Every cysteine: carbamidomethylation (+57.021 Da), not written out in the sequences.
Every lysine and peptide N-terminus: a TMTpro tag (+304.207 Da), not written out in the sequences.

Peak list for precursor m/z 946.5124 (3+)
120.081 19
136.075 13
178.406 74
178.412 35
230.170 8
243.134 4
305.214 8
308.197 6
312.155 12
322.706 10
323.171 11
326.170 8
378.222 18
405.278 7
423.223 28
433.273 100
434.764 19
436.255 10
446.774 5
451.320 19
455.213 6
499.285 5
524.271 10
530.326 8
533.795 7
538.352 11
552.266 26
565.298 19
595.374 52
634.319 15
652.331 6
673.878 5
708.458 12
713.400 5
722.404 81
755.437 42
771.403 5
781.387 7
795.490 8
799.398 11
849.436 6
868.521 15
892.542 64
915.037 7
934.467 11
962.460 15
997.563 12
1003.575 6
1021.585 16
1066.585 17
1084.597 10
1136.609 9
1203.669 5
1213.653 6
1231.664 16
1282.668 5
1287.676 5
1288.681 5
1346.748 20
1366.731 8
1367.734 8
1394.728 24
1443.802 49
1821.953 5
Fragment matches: {"imm F": 120.08, "imm Y": 136.08, "int IE": 243.13, "whole tag": 305.21, "int PPL": 308.20, "int PPQ": 323.17, "int PLD": 326.17, "a1": 405.28, "int PPLD": 423.22, "b1": 433.27, "int PPQI": 436.26, "y6++": 446.77, "y1": 451.32, "int PLDE": 455.21, "b2": 530.33, "y2": 538.35, "int PPLDE": 552.27, "int PPQIE": 565.30, "y3": 595.37, "int PPQIES": 652.33, "y10++": 673.88, "y4": 708.46, "y11-H2O++": 713.40, "y11++": 722.40, "b4": 755.44, "y5": 795.49, "b5": 868.52, "y6": 892.54, "b6": 997.56, "y7-H2O": 1003.58, "y7": 1021.59, "b7-H2O": 1066.59, "b7": 1084.60, "y8": 1136.61, "a8": 1203.67, "b8-H2O": 1213.65, "b8": 1231.66, "y10": 1346.75, "a9": 1366.73, "a9 iso1": 1367.73, "b9": 1394.73, "y11": 1443.80}
Possible identities:
1) QPPQIESFYPPLDEPSIGSK [99%]
Calculated mass: 2836.5144 Da | Error: +0.3 ppm | Cleavages seen: 17 of 19 | Protein: Nibrin (NBN, O60934) | Protein's organism: Homo sapiens | Measured neutral mass: 2836.515 Da | Residues the ladder does not order: P3-Q4, P11-L12

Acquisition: Taxonomy: Homo sapiens. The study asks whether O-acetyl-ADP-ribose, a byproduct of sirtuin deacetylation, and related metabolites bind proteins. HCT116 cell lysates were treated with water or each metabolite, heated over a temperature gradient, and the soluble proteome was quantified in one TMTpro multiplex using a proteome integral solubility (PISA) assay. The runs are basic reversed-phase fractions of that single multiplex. Sample details: strain: HCT116; material: cell lysate; extract: soluble fraction after 48-58 °C heat gradient; multiplexed treatments: water control, O-acetyl-ADP-ribose, ADP-ribose, nicotinamide, NAD, AMP (1 mM each). Enzyme used for proteolysis: trypsin. Spectra were recorded on Orbitrap Fusion Lumos using HCD fragmentation.